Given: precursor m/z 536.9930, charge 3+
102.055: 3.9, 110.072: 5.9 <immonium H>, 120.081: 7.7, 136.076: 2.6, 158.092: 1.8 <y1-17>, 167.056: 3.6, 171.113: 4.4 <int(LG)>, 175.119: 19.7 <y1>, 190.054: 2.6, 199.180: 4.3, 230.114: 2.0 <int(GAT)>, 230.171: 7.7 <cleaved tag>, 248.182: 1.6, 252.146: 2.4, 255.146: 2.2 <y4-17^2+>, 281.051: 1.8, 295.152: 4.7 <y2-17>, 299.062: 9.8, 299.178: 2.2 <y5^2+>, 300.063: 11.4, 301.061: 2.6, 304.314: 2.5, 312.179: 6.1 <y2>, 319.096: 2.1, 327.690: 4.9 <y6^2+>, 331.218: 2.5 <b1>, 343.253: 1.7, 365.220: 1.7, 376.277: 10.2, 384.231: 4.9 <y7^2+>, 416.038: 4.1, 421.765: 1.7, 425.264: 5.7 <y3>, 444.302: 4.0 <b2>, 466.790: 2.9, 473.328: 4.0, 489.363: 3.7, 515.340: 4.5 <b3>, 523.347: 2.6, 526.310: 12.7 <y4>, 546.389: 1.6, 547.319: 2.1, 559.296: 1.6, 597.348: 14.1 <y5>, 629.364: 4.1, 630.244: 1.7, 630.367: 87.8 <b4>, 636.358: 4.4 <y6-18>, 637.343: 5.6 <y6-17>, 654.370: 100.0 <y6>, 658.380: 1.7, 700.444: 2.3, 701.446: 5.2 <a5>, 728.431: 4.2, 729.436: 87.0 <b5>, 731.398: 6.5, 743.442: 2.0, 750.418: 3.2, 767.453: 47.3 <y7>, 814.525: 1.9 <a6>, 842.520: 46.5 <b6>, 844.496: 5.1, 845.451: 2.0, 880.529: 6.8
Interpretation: [TMT6plex]-TLADVLLGATLHR
ID confidence: confident, 99%
Modified residues: a TMT 6/10/11-plex tag on the N-terminus
Molecular formula: C69[13C]4H126N19[15N]O20
Error: +0.6 ppm
Share of listed intensity explained: 78%
Bond coverage: 12 of 12
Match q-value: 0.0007
Protein: Ganglioside-induced differentiation-associated protein 1-like 1 (Gdap1l1, B4F774)
Termini: one end was not made by the enzyme
Order not shown by the fragments: none

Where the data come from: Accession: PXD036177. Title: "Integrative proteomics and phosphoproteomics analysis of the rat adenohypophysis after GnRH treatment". Species: Rattus norvegicus. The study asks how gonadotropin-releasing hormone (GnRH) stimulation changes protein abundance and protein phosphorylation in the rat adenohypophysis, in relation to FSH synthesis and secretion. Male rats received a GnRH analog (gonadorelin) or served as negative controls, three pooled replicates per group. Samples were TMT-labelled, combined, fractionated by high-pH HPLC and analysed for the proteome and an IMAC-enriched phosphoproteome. Conditions of this sample: material: adenohypophysis; multiplexed conditions: negative control and GnRH (gonadorelin) treated. The proteins had been digested by trypsin. Fragmentation: HCD; instrument: Q Exactive HF.